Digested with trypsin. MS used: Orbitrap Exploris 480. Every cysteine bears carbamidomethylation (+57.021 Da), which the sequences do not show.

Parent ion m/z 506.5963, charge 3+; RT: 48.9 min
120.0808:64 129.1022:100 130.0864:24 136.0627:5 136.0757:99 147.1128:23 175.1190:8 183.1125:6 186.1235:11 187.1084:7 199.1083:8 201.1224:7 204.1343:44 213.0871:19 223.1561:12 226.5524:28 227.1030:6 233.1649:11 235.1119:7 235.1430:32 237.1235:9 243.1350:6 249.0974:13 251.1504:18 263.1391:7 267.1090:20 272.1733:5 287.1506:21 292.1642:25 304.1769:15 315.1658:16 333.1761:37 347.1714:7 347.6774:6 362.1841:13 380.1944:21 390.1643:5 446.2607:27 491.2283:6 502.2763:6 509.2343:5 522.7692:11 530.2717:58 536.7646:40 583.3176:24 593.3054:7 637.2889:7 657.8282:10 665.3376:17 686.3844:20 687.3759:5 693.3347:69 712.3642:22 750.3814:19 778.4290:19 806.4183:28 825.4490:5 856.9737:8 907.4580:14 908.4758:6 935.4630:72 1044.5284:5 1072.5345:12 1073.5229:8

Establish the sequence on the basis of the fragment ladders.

The neutral mass of the precursor (m/z 506.5963, 3+) is 1516.767 Da.

y ions in order from the C-terminus, measured from water plus a proton (19.018):
y1 147.1128: +128.0950 = K
y2 204.1343: +57.0215 = G
y3 333.1761: +129.0418 = E
y4 446.2607: +113.0846 = L/I
y5 583.3176: +137.0569 = H
y6 712.3642: +129.0466 = E
y7 825.4490: +113.0848 = L/I
Spacing between the final y ion and MH+: 692.33 = an unassigned stretch

Beginning at a proton (1.007), read the b ions from the N-terminus:
b2 304.1769: +303.1696 = possibly F + R
b4 530.2717: +226.0948 = possibly E + P
b5 693.3347: +163.0630 = Y
b6 806.4183: +113.0836 = L/I
b7 935.4630: +129.0447 = E

Result: {303.1696}{226.0948}YLEHLEGK, incomplete where a mass is shown. L stands for leucine or isoleucine, which have the same mass.

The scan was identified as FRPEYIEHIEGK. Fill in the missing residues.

The gap of 303.1696 is FR, calculated 303.170.
The gap of 226.0948 is PE, calculated 226.095.
Peptide mass: 1516.767 Da (calculated).

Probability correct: 99%
Fragment matches:
- y1, 147.1128
- y2, 204.1343
- y3, 333.1761
- y4, 446.2607
- y5, 583.3176
- y5++, 292.1642
- y6, 712.3642
- y7, 825.4490
- b2, 304.1769
- b4, 530.2717
- b5, 693.3347
- b5++, 347.1714
- b6, 806.4183
- b7, 935.4630
- b8++, 536.7646
- b9++, 593.3054
- b10++, 657.8282
- y1-H2O, 129.1022
- y1-NH3, 130.0864
- y2-H2O, 186.1235
- y2-NH3, 187.1084
- y3-H2O, 315.1658
- y6-H2O++, 347.6774
- b2-NH3, 287.1506
- a4, 502.2763
- a5, 665.3376
- a6, 778.4290
- int PE-CO, 199.1083
- int HI-CO, 223.1561
- int PE, 227.1030
- int IE, 243.1350
- int EH-H2O, 249.0974
- int HI, 251.1504
- int EH, 267.1090
- int IEH-H2O, 362.1841
- int IEH, 380.1944
- int PEY, 390.1643
- int EHIE, 509.2343
- imm F, 120.0808
- imm Y, 136.0757